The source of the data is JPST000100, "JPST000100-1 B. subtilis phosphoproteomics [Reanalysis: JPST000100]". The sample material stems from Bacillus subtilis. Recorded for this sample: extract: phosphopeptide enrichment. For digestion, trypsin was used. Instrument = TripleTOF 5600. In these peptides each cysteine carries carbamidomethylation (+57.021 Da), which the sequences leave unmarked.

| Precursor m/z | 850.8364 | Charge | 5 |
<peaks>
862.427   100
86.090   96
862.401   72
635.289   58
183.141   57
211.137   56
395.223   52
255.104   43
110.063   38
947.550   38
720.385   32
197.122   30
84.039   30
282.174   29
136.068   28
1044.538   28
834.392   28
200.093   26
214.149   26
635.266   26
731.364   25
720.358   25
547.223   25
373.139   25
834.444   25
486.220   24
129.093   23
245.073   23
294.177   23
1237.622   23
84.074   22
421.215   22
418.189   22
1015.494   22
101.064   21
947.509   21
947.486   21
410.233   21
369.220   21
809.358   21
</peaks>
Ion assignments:
  294.177 y2
  395.223 y3
  635.289 b5
  862.401 b8
  862.427 y7-H2O
  255.104 b2-NH3
  547.223 b4-NH3
  834.444 b16-H2O(2+)
  486.220 internal-EIQD
Likeliest peptide: DRYEAIGGISPLAKITEEQAHNLEQHLNEIQDEITFK
How sure: uncertain